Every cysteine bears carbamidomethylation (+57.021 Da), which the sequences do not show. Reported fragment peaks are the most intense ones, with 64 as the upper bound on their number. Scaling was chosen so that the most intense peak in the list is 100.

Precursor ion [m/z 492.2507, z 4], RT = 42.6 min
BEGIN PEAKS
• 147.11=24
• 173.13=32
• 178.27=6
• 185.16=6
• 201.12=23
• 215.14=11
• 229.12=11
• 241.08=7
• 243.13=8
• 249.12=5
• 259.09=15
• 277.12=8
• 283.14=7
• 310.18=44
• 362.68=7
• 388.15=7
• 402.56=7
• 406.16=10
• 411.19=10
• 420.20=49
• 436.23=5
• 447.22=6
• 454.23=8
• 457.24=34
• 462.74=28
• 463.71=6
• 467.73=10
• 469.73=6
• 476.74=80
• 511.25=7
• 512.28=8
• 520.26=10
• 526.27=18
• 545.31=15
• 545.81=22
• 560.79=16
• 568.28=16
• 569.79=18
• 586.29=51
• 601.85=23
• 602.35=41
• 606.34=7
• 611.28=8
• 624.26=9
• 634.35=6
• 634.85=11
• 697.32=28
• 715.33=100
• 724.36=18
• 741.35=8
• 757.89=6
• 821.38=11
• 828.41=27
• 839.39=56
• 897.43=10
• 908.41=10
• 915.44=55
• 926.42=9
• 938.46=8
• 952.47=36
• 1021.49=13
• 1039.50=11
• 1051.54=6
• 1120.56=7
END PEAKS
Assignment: SKHEEIDLVSLEEFYK (very high)
Modified residues: none; Elemental formula: C89H136N20O30; Calculated mass: 1964.9731 Da; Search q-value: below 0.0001; Taxon: Homo sapiens; Measured neutral mass: 1964.974 Da
Marked peaks: 147.11 y1 | 310.18 y2 | 457.24 y3 | 586.29 y4 | 715.33 y5 | 828.41 y6 | 915.44 y7 | 611.28 b5 | 724.36 b6 | 362.68 b6 2+ | 839.39 b7 | 420.20 b7 2+ | 952.47 b8 | 476.74 b8 2+ | 1051.54 b9 | 526.27 b9 2+ | 569.79 b10 2+ | 568.28 y4-H2O | 697.32 y5-H2O | 897.43 y7-H2O | 821.38 b7-H2O | 411.19 b7-H2O 2+ | 467.73 b8-H2O 2+ | 1120.56 b10-H2O | 560.79 b10-H2O 2+ | 173.13 internal SL-CO | 201.12 internal SL | 215.14 internal EI-CO | 229.12 internal ID | 241.08 internal EE-H2O | 243.13 internal EI | 249.12 internal EF-CO | 259.09 internal EE | 277.12 internal EF | 388.15 internal EEF-H2O | 406.16 internal EEF

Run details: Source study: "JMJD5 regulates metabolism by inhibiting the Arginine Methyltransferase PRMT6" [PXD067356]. Species in the dataset: Homo sapiens and Mus musculus. Experimental condition: genotype: JMJD5 catalytically dead mutant. The digest was prepared with trypsin. Instrument: Orbitrap Fusion Lumos; fragmentation: HCD.